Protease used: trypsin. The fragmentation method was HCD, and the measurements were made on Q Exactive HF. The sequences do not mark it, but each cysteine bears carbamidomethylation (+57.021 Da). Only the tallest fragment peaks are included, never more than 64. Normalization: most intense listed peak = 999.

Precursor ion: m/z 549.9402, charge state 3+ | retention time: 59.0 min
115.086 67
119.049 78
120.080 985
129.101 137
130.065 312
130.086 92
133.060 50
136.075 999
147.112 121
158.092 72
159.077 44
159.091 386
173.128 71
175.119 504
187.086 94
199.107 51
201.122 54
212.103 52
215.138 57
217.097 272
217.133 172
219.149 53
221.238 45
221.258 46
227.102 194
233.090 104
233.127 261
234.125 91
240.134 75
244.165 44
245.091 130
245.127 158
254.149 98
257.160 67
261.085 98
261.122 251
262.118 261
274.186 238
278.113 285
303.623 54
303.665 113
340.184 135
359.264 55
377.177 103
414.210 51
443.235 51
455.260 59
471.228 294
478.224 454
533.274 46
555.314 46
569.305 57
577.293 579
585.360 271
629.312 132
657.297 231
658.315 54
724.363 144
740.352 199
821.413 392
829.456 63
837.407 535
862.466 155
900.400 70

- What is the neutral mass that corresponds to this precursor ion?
  Take the m/z, subtract 1.00728, multiply what remains by 3, and you get 1646.799 Da.

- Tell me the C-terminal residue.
  Residue: lysine (K).

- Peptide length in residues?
  15 residues in total.

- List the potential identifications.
  RGEAGWEGGYPEIVK (99%)

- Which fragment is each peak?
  [(129.10, "y1-H2O"), (130.09, "y1-NH3"), (136.08, "imm. Y"), (147.11, "y1"), (159.09, "imm. W"), (278.11, "GGY internal"), (340.18, "PEI internal"), (359.26, "y3"), (414.21, "b4"), (443.24, "a5"), (471.23, "b5"), (585.36, "y5"), (862.47, "y8"), (900.40, "b9")]